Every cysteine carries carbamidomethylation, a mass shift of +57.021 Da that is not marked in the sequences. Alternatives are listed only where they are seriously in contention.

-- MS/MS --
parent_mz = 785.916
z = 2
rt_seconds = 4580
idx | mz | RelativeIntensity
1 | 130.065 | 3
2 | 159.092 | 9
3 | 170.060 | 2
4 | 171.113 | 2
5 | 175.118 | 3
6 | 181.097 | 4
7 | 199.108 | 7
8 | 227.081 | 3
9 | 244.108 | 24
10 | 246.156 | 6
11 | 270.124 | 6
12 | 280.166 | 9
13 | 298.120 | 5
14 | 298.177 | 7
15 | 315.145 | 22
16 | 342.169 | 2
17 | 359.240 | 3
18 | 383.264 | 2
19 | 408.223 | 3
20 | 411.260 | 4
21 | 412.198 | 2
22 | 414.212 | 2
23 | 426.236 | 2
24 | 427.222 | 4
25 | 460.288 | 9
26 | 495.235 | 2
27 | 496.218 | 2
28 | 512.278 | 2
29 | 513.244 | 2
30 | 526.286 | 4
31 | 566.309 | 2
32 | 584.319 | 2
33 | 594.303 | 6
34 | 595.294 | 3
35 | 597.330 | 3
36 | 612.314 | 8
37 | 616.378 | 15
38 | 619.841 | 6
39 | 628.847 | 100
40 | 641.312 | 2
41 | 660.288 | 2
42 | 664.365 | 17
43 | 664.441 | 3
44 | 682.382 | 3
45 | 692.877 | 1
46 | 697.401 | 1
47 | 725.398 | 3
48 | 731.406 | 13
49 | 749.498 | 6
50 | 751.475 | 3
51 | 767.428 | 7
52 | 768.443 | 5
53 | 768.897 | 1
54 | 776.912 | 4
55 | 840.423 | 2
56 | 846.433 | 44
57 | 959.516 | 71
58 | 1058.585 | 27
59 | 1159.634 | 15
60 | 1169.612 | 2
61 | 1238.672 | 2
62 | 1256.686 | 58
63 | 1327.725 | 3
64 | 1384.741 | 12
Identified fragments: 175.118 -> y1 +R | 246.156 -> y2 +A | 359.240 -> y3 +I | 460.288 -> y4 +T | 616.378 -> y6 +GV | 731.406 -> y7 +D | 846.433 -> y8 +D | 959.516 -> y9 +I | 1058.585 -> y10 +V | 1159.634 -> y11 +T | 1256.686 -> y12 +P | 628.847 -> y12^2+ | 1327.725 -> y13 +A | 664.365 -> y13^2+ | 1384.741 -> y14 +G | 692.877 -> y14^2+ | 244.108 -> b2 +WG | 315.145 -> b3 +A | 412.198 -> b4 +P | 513.244 -> b5 +T | 612.314 -> b6 +V | 725.398 -> b7 +I | 840.423 -> b8 +D | 1238.672 -> y12-H2O | 619.841 -> y12-H2O^2+ | 495.235 -> b5-H2O | 594.303 -> b6-H2O | 584.319 -> a6 | 697.401 -> a7 | 776.912 -> prec-H2O^2+ | 171.113 -> internal-PT-CO | 181.097 -> internal-PT-H2O | 199.108 -> internal-PT | 280.166 -> internal-PTV-H2O | 298.177 -> internal-PTV | 411.260 -> internal-PTVI | 526.286 -> internal-PTVID | 641.312 -> internal-PTVIDD | 159.092 -> imm W
Assignment: WGAPTVIDDGVTIAR [99%]
PTMs: none; Monoisotopic mass: 1569.8151 Da; Explained intensity: 87%; Organism: Dehalococcoides mccartyi; Residues whose order the peaks leave open: G10-V11

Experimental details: The sample was obtained from Dehalococcoides mccartyi CBDB1. The sample: strain: CBDB1; material: cells; medium: carbonate-buffered synthetic medium with acetate, hydrogen and 1,2,3-trichlorobenzene. enzyme=trypsin.